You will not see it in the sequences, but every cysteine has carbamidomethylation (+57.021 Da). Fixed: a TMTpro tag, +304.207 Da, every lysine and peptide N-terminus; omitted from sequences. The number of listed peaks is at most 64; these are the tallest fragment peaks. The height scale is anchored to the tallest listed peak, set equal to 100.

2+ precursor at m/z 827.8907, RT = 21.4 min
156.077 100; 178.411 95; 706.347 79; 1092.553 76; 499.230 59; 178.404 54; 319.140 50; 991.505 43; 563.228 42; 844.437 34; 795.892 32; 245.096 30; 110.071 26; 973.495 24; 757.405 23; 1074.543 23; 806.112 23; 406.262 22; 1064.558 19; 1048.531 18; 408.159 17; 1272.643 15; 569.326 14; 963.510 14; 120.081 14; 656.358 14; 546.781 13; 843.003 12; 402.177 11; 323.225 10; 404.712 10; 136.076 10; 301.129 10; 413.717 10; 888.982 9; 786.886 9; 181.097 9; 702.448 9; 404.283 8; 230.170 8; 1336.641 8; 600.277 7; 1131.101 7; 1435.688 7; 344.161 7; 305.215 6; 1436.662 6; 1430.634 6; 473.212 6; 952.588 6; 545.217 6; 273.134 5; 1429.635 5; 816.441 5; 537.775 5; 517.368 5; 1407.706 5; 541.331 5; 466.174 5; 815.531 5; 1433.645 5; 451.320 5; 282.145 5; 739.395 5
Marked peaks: 156.077 [y1]; 319.140 [y2]; 466.174 [y3]; 563.228 [y4]; 406.262 [b1]; 569.326 [b2]; 656.358 [b3]; 757.405 [b4]; 844.437 [b5]; 991.505 [b6]; 1092.553 [b7]; 1336.641 [b9]; 301.129 [y2-H2O]; 402.177 [y3-CH4SO]; 499.230 [y4-CH4SO]; 545.217 [y4-H2O]; 600.277 [y5-CH4SO]; 739.395 [b4-H2O]; 973.495 [b6-H2O]; 1074.543 [b7-H2O]; 1272.643 [b9-CH4SO]; 541.331 [a2]; 816.441 [a5]; 963.510 [a6]; 1064.558 [a7]; 795.892 [prec-CH4SO(2+)]; 245.096 [internal PM[+15.9949]]; 408.159 [internal PM[+15.9949]Y]; 110.071 [imm. H]; 120.081 [imm. F]; 136.076 [imm. Y]; 305.215 [tag ion]
Possible identities:
1) TYSTSFTPM[+15.9949]YH (prob. 98%)
Species: Homo sapiens; Precursor neutral mass: 1653.767 Da; Order not shown by the fragments: none

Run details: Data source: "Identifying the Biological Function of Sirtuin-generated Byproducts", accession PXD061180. organism=Homo sapiens. Sample details: strain: HCT116; material: cell lysate; extract: soluble fraction after 48-58 °C heat gradient; multiplexed treatments: water control, O-acetyl-ADP-ribose, ADP-ribose, nicotinamide, NAD, AMP (1 mM each). Proteins were proteolysed with trypsin. Run on Orbitrap Fusion Lumos, fragmented with HCD.